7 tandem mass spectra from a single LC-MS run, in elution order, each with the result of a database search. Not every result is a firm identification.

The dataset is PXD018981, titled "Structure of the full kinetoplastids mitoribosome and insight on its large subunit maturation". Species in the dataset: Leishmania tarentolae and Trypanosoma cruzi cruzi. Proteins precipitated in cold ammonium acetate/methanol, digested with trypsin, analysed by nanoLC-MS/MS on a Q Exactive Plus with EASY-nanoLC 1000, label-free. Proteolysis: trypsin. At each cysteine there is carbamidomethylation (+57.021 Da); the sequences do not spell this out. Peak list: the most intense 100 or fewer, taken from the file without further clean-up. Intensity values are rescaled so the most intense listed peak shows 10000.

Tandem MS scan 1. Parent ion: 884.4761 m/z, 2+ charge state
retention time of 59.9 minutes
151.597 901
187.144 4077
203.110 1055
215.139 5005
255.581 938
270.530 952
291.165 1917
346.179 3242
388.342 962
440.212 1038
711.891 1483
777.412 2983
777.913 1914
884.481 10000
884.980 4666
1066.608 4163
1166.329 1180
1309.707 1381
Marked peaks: y_3 291.165; y_10 1066.608; y_12 1309.707; y_13^2 711.891; y_14^2 777.412; b_2 215.139; b_3 346.179; a_2 187.144; p^2 884.481; y_14^2 M+1 777.913; p^2 M+1 884.980
Ranked matches:
#1 TIMINEPKTHQALSGK: fairly high

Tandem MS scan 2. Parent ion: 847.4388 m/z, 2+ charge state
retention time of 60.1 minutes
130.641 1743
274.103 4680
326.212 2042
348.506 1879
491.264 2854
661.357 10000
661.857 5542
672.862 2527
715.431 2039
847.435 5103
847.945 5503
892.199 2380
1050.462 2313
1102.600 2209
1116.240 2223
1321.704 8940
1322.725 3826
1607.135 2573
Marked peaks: y_6 715.431; y_8^2 491.264; y_12 1321.704; y_12^2 661.357; b_3 274.103; p^2 847.435; y_12^2 M+1 661.857
Ranked matches:
#1 DGTVPTAAHEAPLMRK: fairly high

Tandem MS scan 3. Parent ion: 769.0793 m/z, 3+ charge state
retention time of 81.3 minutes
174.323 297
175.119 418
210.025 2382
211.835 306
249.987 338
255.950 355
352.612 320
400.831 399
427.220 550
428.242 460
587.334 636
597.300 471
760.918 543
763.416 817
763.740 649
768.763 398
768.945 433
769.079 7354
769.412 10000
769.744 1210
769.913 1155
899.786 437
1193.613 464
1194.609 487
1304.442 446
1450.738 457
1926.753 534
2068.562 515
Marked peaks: y_1 175.119; y_5 587.334; y_7^2 427.220; y_11 1193.613; y_11^2 597.300; y_14 1450.738; b_7^2 428.242; p-17^3 763.416; p^3 769.079; p^3 M+1 769.412; p^3 M+2 769.744; y_11 M+1 1194.609
Ranked matches:
#1 SLRLNRDGTVPTAAHEAPLMR: fairly high

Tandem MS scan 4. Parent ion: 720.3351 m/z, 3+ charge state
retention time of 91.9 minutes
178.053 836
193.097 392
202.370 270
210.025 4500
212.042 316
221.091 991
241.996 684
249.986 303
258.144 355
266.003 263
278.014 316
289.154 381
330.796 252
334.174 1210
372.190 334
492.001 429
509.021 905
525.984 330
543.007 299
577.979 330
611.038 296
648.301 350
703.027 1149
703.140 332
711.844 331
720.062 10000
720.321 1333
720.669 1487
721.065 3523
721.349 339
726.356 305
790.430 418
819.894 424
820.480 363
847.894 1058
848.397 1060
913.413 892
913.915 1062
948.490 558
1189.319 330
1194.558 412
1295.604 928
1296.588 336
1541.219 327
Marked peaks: y_8 948.490; y_10 1194.558; y_11 1295.604; y_11^2 648.301; y_13^2 726.356; y_16^2 847.894; y_17^2 913.413; b_2 221.091; b_3 334.174; y_2-17 258.144; a_2 193.097; y_16^2 M+1 848.397; y_17^2 M+1 913.915
Ranked matches:
#1 YGLMGGEGVTMDSAKMQQQK: fairly high

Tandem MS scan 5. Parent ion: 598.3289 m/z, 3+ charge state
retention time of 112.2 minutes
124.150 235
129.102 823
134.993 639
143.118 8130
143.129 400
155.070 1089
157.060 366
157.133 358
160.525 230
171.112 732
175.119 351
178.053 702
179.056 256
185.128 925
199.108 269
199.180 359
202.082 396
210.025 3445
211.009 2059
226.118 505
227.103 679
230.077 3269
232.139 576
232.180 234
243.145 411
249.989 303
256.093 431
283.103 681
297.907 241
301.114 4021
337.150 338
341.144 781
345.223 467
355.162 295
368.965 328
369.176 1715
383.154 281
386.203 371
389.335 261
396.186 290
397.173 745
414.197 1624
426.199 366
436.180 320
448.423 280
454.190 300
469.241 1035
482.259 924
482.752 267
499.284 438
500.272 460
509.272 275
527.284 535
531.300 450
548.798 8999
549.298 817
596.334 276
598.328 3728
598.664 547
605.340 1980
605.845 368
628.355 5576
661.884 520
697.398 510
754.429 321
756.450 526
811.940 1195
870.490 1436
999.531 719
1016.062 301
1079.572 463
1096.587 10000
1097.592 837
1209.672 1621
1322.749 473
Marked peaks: y_1 175.119; y_9 1096.587; y_9^2 548.798; b_4 386.203; b_5 499.284; b_6 596.334; y_9-17 1079.572; b_3-17 256.093; b_4-17 369.176; b_5-17 482.259; p^3 598.328; y_9^2 M+1 549.298; p^3 M+1 598.664; y_9 M+1 1097.592
Ranked matches:
#1 QSGLLPTARPAIYSYR: medium

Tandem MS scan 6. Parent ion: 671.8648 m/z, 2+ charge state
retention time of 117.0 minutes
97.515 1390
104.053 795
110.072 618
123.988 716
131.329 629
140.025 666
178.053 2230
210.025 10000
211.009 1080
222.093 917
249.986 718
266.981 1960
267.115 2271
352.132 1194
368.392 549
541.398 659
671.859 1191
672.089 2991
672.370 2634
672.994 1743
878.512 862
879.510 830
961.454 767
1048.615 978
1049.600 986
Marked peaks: y_7 878.512; y_9 1048.615; b_3 352.132; a_2 267.115; p^2 671.859; imm. M 104.053; y_7 M+1 879.510
Ranked matches:
#1 MYGLDFTLVRK: fairly high

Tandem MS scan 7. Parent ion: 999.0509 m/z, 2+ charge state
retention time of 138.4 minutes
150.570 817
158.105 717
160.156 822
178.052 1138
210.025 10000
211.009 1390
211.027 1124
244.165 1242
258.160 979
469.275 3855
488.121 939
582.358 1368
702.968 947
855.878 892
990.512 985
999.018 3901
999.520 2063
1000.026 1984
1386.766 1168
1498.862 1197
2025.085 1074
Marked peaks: y_2 244.165; y_4 469.275; y_5 582.358; y_13 1498.862
Ranked matches:
#1 ALQDALESDVIFILPQPK: low